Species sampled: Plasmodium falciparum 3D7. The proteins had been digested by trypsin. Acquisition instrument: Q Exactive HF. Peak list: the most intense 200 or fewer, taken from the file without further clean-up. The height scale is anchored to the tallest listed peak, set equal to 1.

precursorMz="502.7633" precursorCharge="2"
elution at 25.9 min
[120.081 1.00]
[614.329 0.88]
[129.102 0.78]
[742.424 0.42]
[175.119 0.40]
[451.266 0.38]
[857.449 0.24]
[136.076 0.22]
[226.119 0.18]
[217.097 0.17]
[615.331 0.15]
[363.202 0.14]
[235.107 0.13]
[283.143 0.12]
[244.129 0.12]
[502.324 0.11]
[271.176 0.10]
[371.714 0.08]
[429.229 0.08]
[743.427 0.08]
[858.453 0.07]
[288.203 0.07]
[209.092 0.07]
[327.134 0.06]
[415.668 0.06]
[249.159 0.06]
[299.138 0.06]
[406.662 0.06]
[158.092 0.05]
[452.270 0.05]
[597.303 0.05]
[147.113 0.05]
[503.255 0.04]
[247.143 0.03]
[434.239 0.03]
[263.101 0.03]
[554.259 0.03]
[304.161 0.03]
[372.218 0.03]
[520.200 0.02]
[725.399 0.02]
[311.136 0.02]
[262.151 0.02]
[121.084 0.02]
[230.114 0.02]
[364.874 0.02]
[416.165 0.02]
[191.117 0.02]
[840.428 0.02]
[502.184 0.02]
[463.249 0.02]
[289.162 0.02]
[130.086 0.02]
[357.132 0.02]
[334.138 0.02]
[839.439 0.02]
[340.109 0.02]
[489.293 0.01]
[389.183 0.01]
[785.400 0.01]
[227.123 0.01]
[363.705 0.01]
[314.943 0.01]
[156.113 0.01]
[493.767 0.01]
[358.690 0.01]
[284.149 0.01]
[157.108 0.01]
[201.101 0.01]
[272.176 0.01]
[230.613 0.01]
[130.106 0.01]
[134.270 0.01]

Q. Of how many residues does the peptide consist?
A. 7 amino acid residues.

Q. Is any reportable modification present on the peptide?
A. None.

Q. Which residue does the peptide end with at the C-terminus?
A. Arginine (R).

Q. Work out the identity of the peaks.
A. 175.119 [y1 +R], 288.203 [y2 +L], 451.266 [y3 +Y], 614.329 [y4 +Y], 742.424 [y5 +K], 371.714 [y5++], 857.449 [y6 +D], 429.229 [y6++], 263.101 [b2 +FD], 554.259 [b4 +KY], 157.108 [y1-H2O], 158.092 [y1-NH3], 271.176 [y2-NH3], 434.239 [y3-NH3], 597.303 [y4-NH3], 725.399 [y5-NH3], 839.439 [y6-H2O], 840.428 [y6-NH3], 235.107 [a2], 363.202 [a3], 244.129 [int(DK)], 299.138 [int(YY-CO)], 327.134 [int(YY)], 120.081 [Imm-F], 136.076 [Imm-Y], 121.084 [Imm-F isotope], 272.176 [y2-NH3 isotope], 372.218 [y5++ isotope], 452.270 [y3 isotope], 615.331 [y4 isotope], 743.427 [y5 isotope], 858.453 [y6 isotope]

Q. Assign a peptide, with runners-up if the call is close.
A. FDKYYLR, 99%

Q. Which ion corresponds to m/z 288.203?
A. At m/z 288.203 the ion is y2, which denotes the last 2 residues (LR), charge 1+.

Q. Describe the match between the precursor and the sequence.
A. Expected m/z 502.7636; deviation -0.7 ppm.

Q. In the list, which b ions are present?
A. b2 and b4.

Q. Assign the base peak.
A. The identity of the m/z 120.081 peak is Imm-F: the immonium ion of phenylalanine.